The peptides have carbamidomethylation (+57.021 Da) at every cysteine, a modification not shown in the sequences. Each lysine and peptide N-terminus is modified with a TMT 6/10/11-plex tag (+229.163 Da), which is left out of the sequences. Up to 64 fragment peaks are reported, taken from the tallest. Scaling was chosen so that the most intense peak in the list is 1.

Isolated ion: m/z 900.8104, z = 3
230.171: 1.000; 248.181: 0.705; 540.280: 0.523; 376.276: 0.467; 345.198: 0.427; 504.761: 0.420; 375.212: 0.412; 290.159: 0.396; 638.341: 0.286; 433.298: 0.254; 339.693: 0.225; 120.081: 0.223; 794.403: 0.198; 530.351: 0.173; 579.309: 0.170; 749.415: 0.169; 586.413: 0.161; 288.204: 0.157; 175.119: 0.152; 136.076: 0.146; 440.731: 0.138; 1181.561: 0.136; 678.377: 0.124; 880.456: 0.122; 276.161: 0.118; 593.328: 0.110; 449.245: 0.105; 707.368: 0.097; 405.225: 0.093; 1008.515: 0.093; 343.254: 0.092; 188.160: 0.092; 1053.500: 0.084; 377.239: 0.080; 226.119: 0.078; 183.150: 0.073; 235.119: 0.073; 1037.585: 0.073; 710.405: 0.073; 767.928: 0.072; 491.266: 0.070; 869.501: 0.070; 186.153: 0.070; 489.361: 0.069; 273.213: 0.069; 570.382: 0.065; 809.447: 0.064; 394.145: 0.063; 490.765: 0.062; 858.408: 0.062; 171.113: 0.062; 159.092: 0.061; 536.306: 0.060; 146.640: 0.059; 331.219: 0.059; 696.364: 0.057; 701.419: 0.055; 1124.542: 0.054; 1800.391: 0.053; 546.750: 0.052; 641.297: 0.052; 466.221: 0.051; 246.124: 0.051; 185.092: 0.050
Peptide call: DPHVAMQALTLLGACVSNCGK
P(correct): 0.99
PTMs: only the fixed ones
Error: +4.8 ppm
Share of listed intensity explained: 61%
Bonds covered: 15 of 20
Observed mass: 2699.409 Da
Order not shown by the fragments: P2-H3, L9-L12, C15-V16
Ions assigned: [(171.113, "int(VA)"), (230.171, "tag ion"), (235.119, "int(PH)"), (290.159, "b3^2"), (339.693, "b4^2"), (345.198, "b1"), (375.212, "b5^2"), (376.276, "y1"), (405.225, "int(PHVA)"), (433.298, "y2"), (440.731, "b6^2"), (504.761, "b7^2"), (540.280, "b8^2"), (579.309, "b3"), (593.328, "y3"), (638.341, "b10-H2O^2"), (678.377, "b4"), (707.368, "y4"), (749.415, "b5"), (794.403, "y5"), (880.456, "b6"), (1008.515, "b7"), (1053.500, "y7"), (1124.542, "y8"), (1181.561, "y9")]

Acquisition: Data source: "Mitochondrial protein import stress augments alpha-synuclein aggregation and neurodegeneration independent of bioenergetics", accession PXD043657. Sampled organism(s): Mus musculus. The enzyme used for digestion was trypsin. Measured on Orbitrap Fusion Lumos.